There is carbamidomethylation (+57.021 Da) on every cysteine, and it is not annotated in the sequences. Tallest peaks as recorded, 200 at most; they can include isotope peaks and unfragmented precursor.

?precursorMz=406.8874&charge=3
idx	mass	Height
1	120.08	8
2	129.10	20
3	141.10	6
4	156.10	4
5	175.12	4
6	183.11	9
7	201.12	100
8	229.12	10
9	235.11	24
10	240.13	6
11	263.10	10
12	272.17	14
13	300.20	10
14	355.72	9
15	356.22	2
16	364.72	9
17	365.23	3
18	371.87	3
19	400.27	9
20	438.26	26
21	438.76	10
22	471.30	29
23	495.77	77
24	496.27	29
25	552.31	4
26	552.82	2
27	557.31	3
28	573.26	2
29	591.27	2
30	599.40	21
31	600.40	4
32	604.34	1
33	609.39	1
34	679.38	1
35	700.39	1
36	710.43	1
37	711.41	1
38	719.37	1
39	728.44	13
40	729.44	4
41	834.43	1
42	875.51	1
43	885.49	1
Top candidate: DLDFEKAKPR, firm
Modifications: none
Calculated mass: 1217.6404 Da
Precursor mass error: -0.1 ppm
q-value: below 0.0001
Fragment annotation:
201.12  a2
495.77  y8++
471.30  y4
496.27  y8++ iso1
438.26  y7++
235.11  DF-CO internal
599.40  y5
272.17  y2
728.44  y6
438.76  y7++ iso1
300.20  y5++
263.10  DF internal
229.12  b2
400.27  y3
355.72  y6-H2O++
364.72  y6++
120.08  immonium F
175.12  y1
729.44  y6 iso1
552.31  y9++
600.40  y5 iso1
365.23  y6++ iso1
356.22  y6-H2O++ iso1
552.82  y9++ iso1
711.41  y6-NH3
710.43  y6-H2O
875.51  y7

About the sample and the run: Organism: Homo sapiens. Digestion: trypsin. The method of fragmentation was HCD.